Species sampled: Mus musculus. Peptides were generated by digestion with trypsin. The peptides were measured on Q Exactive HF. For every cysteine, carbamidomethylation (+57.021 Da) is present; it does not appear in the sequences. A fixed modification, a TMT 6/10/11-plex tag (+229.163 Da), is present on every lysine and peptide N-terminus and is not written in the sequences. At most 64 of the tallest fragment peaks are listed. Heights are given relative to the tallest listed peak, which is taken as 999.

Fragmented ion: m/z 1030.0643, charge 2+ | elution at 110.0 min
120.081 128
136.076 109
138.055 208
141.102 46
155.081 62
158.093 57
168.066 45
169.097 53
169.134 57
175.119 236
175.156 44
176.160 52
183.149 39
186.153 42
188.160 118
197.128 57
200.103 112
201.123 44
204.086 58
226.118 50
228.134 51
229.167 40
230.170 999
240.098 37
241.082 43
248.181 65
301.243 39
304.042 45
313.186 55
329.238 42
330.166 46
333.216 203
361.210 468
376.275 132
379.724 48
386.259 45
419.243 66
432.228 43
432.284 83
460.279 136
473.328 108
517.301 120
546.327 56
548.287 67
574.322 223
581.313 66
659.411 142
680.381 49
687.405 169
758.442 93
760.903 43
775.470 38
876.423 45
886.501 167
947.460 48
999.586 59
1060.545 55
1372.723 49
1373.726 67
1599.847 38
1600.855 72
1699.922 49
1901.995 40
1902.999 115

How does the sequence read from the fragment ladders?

With m/z 1030.0643 and charge 2+, the precursor has a neutral mass of 2058.114 Da.

y series, reading in from the C-terminus, initial value water plus a proton (19.018):
y1 175.119: +156.101 = R
y3 419.243: +244.124 = possibly F + P, or L/I + M
y4 548.287: +129.044 = E
y 876.423: +328.136 = a gap that this step does not resolve
y 947.460: +71.037 = A
y 1060.545: +113.085 = L/I
y 1372.723: +312.178 = a gap that this step does not resolve
y 1599.847: +227.124 = possibly A + R, or L/I + N, or Q + V
Delta mass, final y ion to intact peptide (MH+): 459.27 = possibly M + V, after taking off the terminal +229.16

The b ions, taken from the N-terminus, build up from a proton (1.007):
b1 361.210: +360.203 = M with the terminal +229.16
b2 460.279: +99.069 = V
b3 517.301: +57.022 = G
b4 574.322: +57.021 = G
b5 687.405: +113.083 = L/I
b6 758.442: +71.037 = A
b7 886.501: +128.059 = Q
b8 999.586: +113.085 = L/I

What the steps support is MVGGLAQLLA<gap 328.136>E<gap 244.124>R; they leave the rest open. Mass does not tell L from I, so L stands for either.

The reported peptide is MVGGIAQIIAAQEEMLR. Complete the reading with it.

328.136: AQE, 328.138 by calculation
244.124: ML, 244.125 by calculation
Peptide mass: 2058.117 Da (calculated).

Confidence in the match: 99%
Annotation:
y1: 175.119
y3: 419.243
y4: 548.287
y7: 876.423
y8: 947.460
y9: 1060.545
y12: 1372.723
y15: 1599.847
b1: 361.210
b2: 460.279
b3: 517.301
b4: 574.322
b5: 687.405
b6: 758.442
b7: 886.501
b8: 999.586
y1-NH3: 158.093
a1: 333.216
a2: 432.284
a4: 546.327
a5: 659.411
int. GGI: 228.134
int. IAQ: 313.186
intact tag: 230.170
y12 iso1: 1373.726
y15 iso1: 1600.855